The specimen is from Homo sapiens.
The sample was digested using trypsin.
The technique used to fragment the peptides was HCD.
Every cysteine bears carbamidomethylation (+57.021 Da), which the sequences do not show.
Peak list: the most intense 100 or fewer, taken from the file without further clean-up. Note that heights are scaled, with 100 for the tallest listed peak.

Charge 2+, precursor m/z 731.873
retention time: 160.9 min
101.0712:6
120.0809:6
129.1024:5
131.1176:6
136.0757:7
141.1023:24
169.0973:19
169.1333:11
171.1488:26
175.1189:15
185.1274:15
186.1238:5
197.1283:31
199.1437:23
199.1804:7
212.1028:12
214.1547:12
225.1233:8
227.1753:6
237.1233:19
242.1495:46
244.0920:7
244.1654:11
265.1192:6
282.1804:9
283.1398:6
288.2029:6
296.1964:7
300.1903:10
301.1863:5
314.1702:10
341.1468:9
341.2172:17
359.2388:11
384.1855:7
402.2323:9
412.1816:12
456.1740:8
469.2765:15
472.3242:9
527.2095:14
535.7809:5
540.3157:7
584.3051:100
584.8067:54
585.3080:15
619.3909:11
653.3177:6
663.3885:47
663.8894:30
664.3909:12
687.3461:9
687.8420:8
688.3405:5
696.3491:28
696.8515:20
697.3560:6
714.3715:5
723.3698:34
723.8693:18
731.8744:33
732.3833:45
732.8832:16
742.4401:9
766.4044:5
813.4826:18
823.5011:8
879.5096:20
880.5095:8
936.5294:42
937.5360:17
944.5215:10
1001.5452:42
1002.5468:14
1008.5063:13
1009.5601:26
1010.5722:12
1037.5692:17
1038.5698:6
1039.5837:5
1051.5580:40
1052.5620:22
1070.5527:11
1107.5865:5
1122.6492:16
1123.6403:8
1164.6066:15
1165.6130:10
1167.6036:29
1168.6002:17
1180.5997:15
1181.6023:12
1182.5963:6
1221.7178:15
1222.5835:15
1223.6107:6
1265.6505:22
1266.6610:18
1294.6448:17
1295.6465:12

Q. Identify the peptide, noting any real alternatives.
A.
  APNEN[+0.9840]GPYFLALR	0.99

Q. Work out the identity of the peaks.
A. 120.0809 = F immonium, 136.0757 = Y immonium, 141.1023 = a2, 169.0973 = b2, 175.1189 = y1, 283.1398 = b3, 288.2029 = y2, 341.1468 = internal-PNE, 359.2388 = y3, 384.1855 = a4, 412.1816 = b4, 456.1740 = internal-PNEN[+0.9840], 472.3242 = y4, 527.2095 = b5, 619.3909 = y5, 687.3461 = y12-H2O++, 687.8420 = y12-H2O++ iso1, 688.3405 = y12-H2O++ iso2, 696.3491 = y12++, 696.8515 = y12++ iso1, 697.3560 = y12++ iso2, 731.8744 = p++, 879.5096 = y7, 880.5095 = y7 iso1, 936.5294 = y8, 937.5360 = y8 iso1, 1051.5580 = y9, 1052.5620 = y9 iso1, 1180.5997 = y10, 1181.6023 = y10 iso1, 1182.5963 = y10 iso2, 1294.6448 = y11, 1295.6465 = y11 iso1